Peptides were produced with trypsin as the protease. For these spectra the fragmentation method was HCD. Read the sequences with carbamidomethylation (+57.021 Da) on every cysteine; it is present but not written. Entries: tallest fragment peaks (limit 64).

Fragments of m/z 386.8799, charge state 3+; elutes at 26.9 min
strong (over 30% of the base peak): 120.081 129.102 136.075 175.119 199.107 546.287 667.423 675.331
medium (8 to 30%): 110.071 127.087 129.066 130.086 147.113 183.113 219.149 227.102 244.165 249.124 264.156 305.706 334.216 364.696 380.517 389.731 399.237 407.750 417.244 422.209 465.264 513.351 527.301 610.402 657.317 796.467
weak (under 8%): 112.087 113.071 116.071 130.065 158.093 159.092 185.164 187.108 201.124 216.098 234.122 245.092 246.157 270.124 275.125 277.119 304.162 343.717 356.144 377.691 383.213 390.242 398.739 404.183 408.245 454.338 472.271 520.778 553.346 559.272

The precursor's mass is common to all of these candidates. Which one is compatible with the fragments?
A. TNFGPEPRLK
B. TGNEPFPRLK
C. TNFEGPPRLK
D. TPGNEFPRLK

Answer: C
The counts of b and y ions that match are 6 for A, 2 for B, 10 for C and 3 for D.

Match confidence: almost certain
Fragment ions: 112.087 imm R-NH3, 120.081 imm F, 129.102 y1-H2O, 130.086 y1-NH3, 147.113 y1, 216.098 b2, 305.706 y5^2, 334.216 y6^2, 389.731 y7-H2O^2, 398.739 y7^2, 472.271 y8^2, 513.351 y4, 520.778 y9-NH3^2, 610.402 y5, 667.423 y6, 796.467 y7